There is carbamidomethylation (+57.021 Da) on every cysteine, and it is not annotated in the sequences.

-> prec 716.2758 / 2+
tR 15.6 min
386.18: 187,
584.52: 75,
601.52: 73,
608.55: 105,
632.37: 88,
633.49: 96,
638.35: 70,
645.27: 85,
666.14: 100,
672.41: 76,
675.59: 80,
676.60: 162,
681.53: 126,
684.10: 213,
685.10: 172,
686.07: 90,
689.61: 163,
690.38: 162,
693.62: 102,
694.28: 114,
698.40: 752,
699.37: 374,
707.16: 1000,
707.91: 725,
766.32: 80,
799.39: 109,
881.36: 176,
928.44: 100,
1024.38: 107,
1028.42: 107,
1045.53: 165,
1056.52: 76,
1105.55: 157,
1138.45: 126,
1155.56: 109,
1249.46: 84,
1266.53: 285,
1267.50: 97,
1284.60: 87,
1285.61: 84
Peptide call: DNSSFDKDDNQM(ox) [near certain]
Monoisotopic mass: 1430.5256 Da
Precursor mass error: +8.0 ppm
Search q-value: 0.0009
Precursor neutral mass: 1430.537 Da
Order not fixed by the main ion series: D1-S4, K7-D9
Explained peaks: 707.16 (parent-H2O++); 1266.53 (b11); 386.18 (b4-H2O); 881.36 (y7); 1138.45 (b10); 1024.38 (b9); 1028.42 (y8); 666.14 (b6); 1267.50 (b11 iso1); 1249.46 (b11-NH3)

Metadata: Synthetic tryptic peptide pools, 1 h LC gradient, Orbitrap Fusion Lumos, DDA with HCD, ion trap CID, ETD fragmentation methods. Which fragmentation method? CID. Expect fragment mass errors of up to 0.5 m/z. The peptides are synthetic standards.